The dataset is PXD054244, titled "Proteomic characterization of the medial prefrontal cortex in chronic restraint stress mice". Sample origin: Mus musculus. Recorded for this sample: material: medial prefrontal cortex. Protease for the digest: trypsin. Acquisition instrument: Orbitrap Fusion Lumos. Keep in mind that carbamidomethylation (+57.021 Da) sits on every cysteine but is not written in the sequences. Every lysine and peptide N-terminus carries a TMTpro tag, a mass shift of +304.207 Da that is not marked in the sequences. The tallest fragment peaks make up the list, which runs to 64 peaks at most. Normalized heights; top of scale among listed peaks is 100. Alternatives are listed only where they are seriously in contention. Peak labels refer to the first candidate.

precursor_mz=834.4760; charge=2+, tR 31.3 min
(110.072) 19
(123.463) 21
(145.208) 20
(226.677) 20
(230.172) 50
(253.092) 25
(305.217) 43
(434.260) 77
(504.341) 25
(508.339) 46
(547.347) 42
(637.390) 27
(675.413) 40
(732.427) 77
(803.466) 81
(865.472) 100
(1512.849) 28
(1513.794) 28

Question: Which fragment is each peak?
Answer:
ion	m/z
y3	637.39
b1	434.26
b2	547.35
b4	732.43
b5	803.47
tag ion	305.22

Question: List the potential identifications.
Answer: ELQGAPMEGK
Probability correct: 0.90

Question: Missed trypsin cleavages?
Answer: No site was missed.

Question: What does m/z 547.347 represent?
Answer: m/z 547.347 is identified as b2, representing the first 2 residues (EL), charge 1+.

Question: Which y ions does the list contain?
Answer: y3.